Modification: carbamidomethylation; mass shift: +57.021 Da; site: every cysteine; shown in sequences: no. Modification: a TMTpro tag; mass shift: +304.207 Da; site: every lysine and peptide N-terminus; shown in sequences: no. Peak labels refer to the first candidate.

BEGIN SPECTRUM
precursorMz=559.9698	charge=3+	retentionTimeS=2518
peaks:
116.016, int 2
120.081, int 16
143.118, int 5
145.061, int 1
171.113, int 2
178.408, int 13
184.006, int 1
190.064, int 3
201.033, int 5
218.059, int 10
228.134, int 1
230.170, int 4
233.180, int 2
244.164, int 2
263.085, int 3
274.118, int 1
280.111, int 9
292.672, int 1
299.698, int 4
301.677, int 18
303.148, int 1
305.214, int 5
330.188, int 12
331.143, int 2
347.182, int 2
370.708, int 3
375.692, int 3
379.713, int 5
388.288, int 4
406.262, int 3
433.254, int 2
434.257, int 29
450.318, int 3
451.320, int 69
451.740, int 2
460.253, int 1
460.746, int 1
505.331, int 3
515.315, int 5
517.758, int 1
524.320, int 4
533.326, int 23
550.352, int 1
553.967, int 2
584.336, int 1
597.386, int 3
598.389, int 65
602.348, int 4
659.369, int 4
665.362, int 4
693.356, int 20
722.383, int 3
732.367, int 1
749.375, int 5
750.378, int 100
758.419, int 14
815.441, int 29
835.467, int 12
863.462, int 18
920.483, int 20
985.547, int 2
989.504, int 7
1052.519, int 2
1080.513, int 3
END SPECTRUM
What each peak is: 451.32 [y1 +K], 598.39 [y2 +F], 299.70 [y2^2+], 758.42 [y3 +C], 379.71 [y3^2+], 815.44 [y4 +G], 985.55 [y6 +GL], 434.26 [b1 +E], 533.33 [b2 +V], 693.36 [b3 +C], 750.38 [b4 +G], 863.46 [b5 +L], 920.48 [b6 +G], 1080.51 [b7 +C], 515.32 [b2-18], 732.37 [b4-18], 406.26 [a1], 505.33 [a2], 665.36 [a3], 722.38 [a4], 835.47 [a5], 1052.52 [a7], 553.97 [precursor-18^3+], 143.12 [internal-GL-28], 171.11 [internal-GL], 190.06 [internal-CG-28], 218.06 [internal-CG], 228.13 [internal-GLG], 331.14 [internal-CGL], 120.08 [imm F], 305.21 [whole tag]
First choice: EVCGLGCFK
Confidence: 99%
Chemical formula: C61[13C]14H122N14[15N]4O20S2
Monoisotopic mass: 1676.8875 Da
Precursor error: +0.0 ppm
Backbone bonds with an ion: 8 of 8
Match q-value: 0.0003
Precursor neutral mass: 1676.888 Da
Order not fixed by the main ion series: none

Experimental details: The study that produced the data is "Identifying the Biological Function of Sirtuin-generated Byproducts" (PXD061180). The specimen is from Homo sapiens. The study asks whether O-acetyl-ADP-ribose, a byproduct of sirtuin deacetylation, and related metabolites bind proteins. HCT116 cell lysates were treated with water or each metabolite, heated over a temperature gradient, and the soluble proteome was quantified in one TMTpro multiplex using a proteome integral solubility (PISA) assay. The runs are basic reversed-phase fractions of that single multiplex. Recorded for this sample: strain: HCT116; material: cell lysate; extract: soluble fraction after 48-58 °C heat gradient; multiplexed treatments: water control, O-acetyl-ADP-ribose, ADP-ribose, nicotinamide, NAD, AMP (1 mM each). Digestion: trypsin. Acquisition details: instrument Orbitrap Fusion Lumos, fragmentation HCD.